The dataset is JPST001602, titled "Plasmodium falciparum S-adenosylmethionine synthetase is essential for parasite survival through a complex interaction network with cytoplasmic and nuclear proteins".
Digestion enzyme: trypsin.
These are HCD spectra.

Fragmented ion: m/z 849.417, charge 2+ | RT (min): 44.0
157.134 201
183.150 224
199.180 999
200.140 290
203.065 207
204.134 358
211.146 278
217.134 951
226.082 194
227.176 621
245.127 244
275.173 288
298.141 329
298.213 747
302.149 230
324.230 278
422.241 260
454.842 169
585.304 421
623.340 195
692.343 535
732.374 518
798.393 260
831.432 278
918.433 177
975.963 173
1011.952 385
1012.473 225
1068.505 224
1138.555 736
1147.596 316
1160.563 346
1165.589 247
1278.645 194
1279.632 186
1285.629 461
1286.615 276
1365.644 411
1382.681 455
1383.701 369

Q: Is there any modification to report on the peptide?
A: Negative.

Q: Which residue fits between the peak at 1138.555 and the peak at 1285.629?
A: Gap 147.074: phenylalanine (F), residue mass 147.068.

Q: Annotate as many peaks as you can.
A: 204.134 y2 +GK | 275.173 y3 +A | 422.241 y4 +F | 585.304 y5 +Y | 732.374 y6 +F | 831.432 y7 +V | 1138.555 y10 +GSY | 1285.629 y11 +F | 1382.681 y12 +P | 203.065 b2 +DS | 1365.644 y12-17 | 298.141 b3-18 | 302.149 internal PFG

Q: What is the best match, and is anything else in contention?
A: DSIPFGSYVFYFAGK (0.99)

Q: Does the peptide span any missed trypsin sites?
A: No.

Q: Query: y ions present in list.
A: y2, y3, y4, y5, y6, y7, y10, y11 and y12.